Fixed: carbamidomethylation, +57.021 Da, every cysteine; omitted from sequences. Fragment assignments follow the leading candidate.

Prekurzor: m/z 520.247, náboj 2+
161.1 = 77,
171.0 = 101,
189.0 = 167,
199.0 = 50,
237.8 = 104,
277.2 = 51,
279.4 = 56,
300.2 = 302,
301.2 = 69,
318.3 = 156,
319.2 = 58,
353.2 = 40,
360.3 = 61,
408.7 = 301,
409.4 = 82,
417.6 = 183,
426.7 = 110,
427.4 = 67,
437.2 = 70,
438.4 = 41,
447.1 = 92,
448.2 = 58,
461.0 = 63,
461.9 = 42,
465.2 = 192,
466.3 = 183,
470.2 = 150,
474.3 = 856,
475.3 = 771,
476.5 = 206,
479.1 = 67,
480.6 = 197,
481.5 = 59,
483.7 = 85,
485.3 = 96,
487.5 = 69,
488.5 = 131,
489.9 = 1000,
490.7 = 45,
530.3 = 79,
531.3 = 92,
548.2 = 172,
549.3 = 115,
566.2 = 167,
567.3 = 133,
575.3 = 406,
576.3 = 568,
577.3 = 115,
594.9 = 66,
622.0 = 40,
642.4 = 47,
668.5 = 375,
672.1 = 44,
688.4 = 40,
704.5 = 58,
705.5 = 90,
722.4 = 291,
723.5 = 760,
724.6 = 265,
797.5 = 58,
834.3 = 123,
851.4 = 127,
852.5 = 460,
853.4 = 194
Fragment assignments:
y(4)+ 474.3
y(4)++ 237.8
y(5)+ +T 575.3
y(6)+ +F 722.4
y(7)+ +E 851.4
b(2)+ +TS 189.0
b(3)+ +E 318.3
b(4)+ +F 465.2
b(5)+ +T 566.2
b(2)-H2O+ 171.0
b(3)-H2O+ 300.2
b(4)-H2O+ 447.1
b(5)-H2O+ 548.2
a(2)+ 161.1
Interpretation: TSEFTPMAR, very high
Modifications: none
Formula: C44H70N12O15S
Share of listed intensity explained: 28%
Cleavages seen: 4 of 8
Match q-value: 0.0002
Measured neutral mass: 1038.479 Da
Order not fixed by the main ion series: T1-S2, P6-R9

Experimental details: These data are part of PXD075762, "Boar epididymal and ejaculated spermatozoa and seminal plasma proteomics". The sample derives from Sus scrofa domesticus. The study characterises the proteomes of boar epididymal spermatozoa, ejaculated spermatozoa and seminal plasma to identify seminal plasma proteins bound to ejaculated sperm. Pooled samples from several boars were separated by SDS-PAGE into 20 gel bands each, and each band was analysed by nanoLC-MS/MS, in technical triplicate for the sperm samples. The sample: strain: Pietrain; material: ejaculated spermatozoa; health: mature fertile; fraction: gel band 3; extract: SDS extraction, SDS-PAGE in-gel tryptic digest. The peptides result from digestion with trypsin. Fragmentation was carried out by CID, with LTQ Orbitrap Velos as the instrument. Fragment m/z values are accurate only to about 0.5.